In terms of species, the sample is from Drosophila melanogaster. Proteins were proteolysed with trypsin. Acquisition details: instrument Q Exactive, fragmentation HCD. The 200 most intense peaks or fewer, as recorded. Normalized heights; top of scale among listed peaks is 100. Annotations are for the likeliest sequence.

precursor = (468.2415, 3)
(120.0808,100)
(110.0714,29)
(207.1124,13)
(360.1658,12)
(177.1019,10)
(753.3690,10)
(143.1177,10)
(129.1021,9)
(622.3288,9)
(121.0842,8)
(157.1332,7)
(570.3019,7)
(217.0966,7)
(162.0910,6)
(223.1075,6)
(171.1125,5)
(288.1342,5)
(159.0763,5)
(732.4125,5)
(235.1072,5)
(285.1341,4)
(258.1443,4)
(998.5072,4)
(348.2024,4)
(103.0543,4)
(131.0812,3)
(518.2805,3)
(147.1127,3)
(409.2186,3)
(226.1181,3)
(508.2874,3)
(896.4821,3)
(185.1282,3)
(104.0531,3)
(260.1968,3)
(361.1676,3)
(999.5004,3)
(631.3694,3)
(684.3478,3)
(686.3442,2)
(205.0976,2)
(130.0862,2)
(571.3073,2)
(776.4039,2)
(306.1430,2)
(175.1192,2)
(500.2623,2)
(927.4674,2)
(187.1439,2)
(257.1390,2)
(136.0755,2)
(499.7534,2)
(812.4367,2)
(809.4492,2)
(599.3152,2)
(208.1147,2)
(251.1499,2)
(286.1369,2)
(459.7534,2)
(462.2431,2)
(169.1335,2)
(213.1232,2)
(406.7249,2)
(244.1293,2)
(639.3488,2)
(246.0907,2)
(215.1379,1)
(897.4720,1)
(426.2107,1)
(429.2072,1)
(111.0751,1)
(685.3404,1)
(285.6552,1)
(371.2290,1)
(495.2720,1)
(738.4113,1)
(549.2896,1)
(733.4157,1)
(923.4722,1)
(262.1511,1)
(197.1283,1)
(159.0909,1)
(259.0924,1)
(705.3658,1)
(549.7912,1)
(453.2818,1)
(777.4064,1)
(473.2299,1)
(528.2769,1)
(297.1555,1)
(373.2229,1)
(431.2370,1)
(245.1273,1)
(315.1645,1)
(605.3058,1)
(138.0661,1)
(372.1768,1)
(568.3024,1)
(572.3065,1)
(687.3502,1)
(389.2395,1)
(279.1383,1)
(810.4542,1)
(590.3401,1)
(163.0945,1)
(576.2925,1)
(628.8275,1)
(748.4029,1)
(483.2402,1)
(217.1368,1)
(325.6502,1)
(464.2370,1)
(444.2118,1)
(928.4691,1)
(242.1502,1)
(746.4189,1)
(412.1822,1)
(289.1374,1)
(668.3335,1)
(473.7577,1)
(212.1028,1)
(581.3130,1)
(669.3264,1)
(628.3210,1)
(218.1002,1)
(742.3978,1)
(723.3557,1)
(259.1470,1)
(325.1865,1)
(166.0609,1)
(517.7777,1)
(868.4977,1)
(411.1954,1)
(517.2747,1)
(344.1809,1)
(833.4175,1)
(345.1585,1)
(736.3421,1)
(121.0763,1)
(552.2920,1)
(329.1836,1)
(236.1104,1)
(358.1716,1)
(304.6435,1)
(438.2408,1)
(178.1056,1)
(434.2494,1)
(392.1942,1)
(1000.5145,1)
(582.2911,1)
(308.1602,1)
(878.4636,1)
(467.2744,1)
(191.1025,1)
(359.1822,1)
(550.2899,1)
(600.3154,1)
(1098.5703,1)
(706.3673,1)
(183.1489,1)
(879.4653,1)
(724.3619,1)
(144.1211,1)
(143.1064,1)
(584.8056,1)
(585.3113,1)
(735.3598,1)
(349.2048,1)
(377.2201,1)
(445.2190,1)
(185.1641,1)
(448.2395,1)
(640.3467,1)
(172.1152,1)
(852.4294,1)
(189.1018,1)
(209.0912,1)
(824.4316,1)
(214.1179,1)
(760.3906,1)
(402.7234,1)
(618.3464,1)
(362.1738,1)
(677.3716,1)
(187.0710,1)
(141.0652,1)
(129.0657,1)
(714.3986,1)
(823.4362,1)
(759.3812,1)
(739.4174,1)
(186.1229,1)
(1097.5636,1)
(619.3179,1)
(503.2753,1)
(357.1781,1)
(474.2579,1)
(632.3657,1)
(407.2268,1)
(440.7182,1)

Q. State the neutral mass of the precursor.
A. From (m/z − 1.00728) × 3 we get 1401.703 Da.

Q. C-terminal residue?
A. Glycine (G).

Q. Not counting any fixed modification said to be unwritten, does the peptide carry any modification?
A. No, none to report.

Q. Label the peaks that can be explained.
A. immonium H 110.0714 | immonium H M+1 111.0751 | immonium F 120.0808 | immonium F M+1 121.0842 | int. SA-28 131.0812 | int. SA-18 141.0652 | int. AV-28 143.1177 | int. AV-28 M+1 144.1211 | int. SA 159.0763 | int. AV 171.1125 | int. AV M+1 172.1152 | int. AD 187.0710 | y2-18 205.0976 | a2 207.1124 | a2 M+1 208.1147 | int. NP 212.1028 | b2-18 217.0966 | b2-18 M+1 218.1002 | y2 223.1075 | b2 235.1072 | b2 M+1 236.1104 | int. AVA 242.1502 | int. DK 244.1293 | int. LH 251.1499 | int. HF-28 257.1390 | int. SAV 258.1443 | int. SAV M+1 259.1470 | int. HF 285.1341 | y5(2+) 285.6552 | int. VAD 286.1369 | b3-18 288.1342 | b3-18 M+1 289.1374 | b3 306.1430 | int. ADK 315.1645 | int. NPL 325.1865 | int. SAVA 329.1836 | int. PLH 348.2024 | int. PLH M+1 349.2048 | int. AVAD 357.1781 | int. DKN 358.1716 | y3 360.1658 | y3 M+1 361.1676 | y3 M+2 362.1738 | y7(2+) 406.7249 | y7(2+) M+1 407.2268 | int. ADKN 429.2072 | int. KNPL 453.2818 | int. NPLH 462.2431 | y8(2+) 464.2370 | int. PLHF 495.2720 | y9(2+) 499.7534 | y10(2+) 549.2896 | y10(2+) M+1 549.7912 | y10(2+) M+2 550.2899 | y5 570.3019 | y5 M+1 571.3073 | y5 M+2 572.3065 | y11-17(2+) 576.2925 | b11-17(2+) 582.2911 | y11(2+) 584.8056 | y11(2+) M+1 585.3113 | y12-18(2+) 619.3179 | y12(2+) 628.3210 | y12(2+) M+1 628.8275 | y6 684.3478 | y7 812.4367 | b8 833.4175 | y8 927.4674 | y8 M+1 928.4691 | y9 998.5072 | y10 1097.5636 | y10 M+1 1098.5703

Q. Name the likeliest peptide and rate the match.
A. FSAVADKNPLHFG (prob. 99%)

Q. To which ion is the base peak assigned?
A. m/z 120.0808, ion immonium F, the immonium ion of phenylalanine.